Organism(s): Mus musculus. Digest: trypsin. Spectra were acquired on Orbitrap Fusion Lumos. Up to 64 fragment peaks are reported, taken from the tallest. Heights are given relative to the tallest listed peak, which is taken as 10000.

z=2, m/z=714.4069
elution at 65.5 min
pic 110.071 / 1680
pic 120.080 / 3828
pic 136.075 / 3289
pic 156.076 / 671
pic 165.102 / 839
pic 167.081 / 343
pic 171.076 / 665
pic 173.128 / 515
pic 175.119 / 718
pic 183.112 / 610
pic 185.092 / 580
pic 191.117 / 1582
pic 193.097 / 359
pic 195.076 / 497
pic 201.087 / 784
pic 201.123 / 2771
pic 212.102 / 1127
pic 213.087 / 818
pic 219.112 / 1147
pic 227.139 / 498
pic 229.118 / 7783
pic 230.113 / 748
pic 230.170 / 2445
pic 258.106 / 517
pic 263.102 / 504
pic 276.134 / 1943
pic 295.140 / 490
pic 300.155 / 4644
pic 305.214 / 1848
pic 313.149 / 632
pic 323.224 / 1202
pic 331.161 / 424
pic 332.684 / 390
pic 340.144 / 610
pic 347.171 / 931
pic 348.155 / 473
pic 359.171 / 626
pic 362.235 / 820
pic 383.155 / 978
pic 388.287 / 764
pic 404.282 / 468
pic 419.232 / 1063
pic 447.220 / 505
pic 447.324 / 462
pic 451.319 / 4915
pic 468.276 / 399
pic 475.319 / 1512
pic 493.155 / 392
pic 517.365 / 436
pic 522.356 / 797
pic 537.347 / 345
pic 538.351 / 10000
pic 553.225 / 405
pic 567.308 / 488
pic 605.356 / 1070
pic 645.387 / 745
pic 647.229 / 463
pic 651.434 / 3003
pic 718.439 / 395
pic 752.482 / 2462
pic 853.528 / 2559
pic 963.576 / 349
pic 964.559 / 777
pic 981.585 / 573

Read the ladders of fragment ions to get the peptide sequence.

From precursor m/z 714.4069 and charge 2+, the neutral mass comes to 1426.799 Da.

Starting from water plus a proton (19.018), the y series reads from the C-terminus:
y1 451.319: +432.301 = K(+304.21)
y2 538.351: +87.032 = S
y3 651.434: +113.083 = L/I
y4 752.482: +101.048 = T
y5 853.528: +101.046 = T
y6 981.585: +128.057 = Q
From the last y ion to the intact peptide (MH+): 446.22 = a gap, not read here

b fragments, read from the N-terminus, starting with one proton (1.007):
b2 229.118: +228.111 = tentatively D + L/I, or E + V, or M + P, order unknown
b3 300.155: +71.037 = A
b4 447.220: +147.065 = F

The steps fix <gap 228.111>AFQTTLSK[TMTpro], where a mass stands for residues that they leave open. Leu and Ile weigh the same, so both are written L.

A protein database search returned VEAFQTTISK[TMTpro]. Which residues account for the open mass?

- VE: calculated 228.111, observed 228.111
Its calculated mass is 1426.799 Da, and the precursor gives 1426.799.

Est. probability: 0.99
Peak annotations:
y2	538.351
b2	229.118
y1	451.319
b3	300.155
immonium F	120.080
y3	651.434
a2	201.123
y5	853.528
y4	752.482
FQ internal	276.134
cleaved tag	305.214
AF-CO internal	191.117
AF internal	219.112
QT-H2O internal	212.102
AFQ internal	347.171
EA internal	201.087
y6-NH3	964.559
QT internal	230.113
QTT-H2O internal	313.149
y6	981.585
b4	447.220
EAF internal	348.155
QTT internal	331.161
y6-H2O	963.576